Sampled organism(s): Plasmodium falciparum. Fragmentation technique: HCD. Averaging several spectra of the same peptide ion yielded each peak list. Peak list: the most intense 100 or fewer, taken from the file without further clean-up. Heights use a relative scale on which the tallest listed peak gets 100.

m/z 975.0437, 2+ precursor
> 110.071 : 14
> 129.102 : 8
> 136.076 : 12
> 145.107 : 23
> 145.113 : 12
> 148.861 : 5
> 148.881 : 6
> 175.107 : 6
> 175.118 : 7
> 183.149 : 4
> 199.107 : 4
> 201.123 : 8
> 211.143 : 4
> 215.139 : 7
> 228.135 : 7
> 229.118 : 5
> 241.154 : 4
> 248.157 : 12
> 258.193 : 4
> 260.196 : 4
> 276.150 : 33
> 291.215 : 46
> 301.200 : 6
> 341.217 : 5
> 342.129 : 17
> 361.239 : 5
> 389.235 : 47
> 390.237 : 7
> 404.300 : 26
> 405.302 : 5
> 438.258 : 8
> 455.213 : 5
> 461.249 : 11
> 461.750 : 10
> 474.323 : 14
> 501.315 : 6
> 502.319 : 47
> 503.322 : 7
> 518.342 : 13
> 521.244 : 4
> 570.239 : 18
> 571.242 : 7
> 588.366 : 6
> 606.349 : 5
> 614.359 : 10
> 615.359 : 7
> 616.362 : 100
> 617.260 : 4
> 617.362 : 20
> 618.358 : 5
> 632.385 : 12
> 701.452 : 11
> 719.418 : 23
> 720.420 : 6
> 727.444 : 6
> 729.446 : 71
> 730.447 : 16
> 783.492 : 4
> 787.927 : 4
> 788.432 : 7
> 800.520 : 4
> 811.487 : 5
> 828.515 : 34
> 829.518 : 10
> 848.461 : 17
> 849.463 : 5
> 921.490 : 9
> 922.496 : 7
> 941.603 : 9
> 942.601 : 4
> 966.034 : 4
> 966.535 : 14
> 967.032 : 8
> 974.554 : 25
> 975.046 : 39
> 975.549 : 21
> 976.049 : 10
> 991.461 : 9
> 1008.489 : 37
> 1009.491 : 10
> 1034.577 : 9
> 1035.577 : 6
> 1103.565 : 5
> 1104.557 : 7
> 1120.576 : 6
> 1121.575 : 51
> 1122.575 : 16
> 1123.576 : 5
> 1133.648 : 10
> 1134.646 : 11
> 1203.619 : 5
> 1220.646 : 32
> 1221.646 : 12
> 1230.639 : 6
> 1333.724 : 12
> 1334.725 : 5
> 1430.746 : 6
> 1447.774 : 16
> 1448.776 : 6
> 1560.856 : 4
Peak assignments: y1 +K[iTRAQ4plex] = 291.215, y2 +L = 404.300, y3 +N = 518.342, y4 +N = 632.385, y5 +S = 719.418, y6 +E = 848.461, y7 +C[Carbamidomethyl] = 1008.489, y8 +L = 1121.575, y9 +V = 1220.646, y10 +L = 1333.724, y11 +N = 1447.774, y12 +L = 1560.856, b1 +[iTRAQ4plex]-M = 276.150, b2 +L = 389.235, b3 +L = 502.319, b4 +N = 616.362, b5 +L = 729.446, b6 +V = 828.515, b7 +L = 941.603, y3-NH3 = 501.315, y7-NH3 = 991.461, y8-H2O = 1103.565, y8-NH3 = 1104.557, y9-NH3 = 1203.619, y11-NH3 = 1430.746, b6-NH3 = 811.487, a1 = 248.157, a2 = 361.239, a3 = 474.323, a4 = 588.366, a5 = 701.452, a6 = 800.520, precursor-H2O²⁺ = 966.034, precursor-NH3²⁺ = 966.535, precursor²⁺ = 975.046, int(LN) = 228.135, int(LLN) = 341.217, tag ion = 145.107, b2 M+1 = 390.237, y2 M+1 = 405.302, b3 M+1 = 503.322, b4 M+1 = 617.362, b4 M+2 = 618.358, y5 M+1 = 720.420, b5 M+1 = 730.447, b6 M+1 = 829.518, y6 M+1 = 849.463, b7 M+1 = 942.601, precursor-NH3²⁺ M+1 = 967.032, precursor²⁺ M+1 = 975.549, precursor²⁺ M+2 = 976.049, y7 M+1 = 1009.491, y8 M+1 = 1122.575, y8 M+2 = 1123.576, y9 M+1 = 1221.646, y10 M+1 = 1334.725, y11 M+1 = 1448.776
Putative peptide: [iTRAQ4plex]-MLLNLVLC[Carbamidomethyl]ESNNLK[iTRAQ4plex] (prob. 99%)
Molecular formula: C79[13C]6H149N21[15N]2O24S2 | Explained intensity: 74% | Bonds covered: 13 of 13 | Order taken from the database: none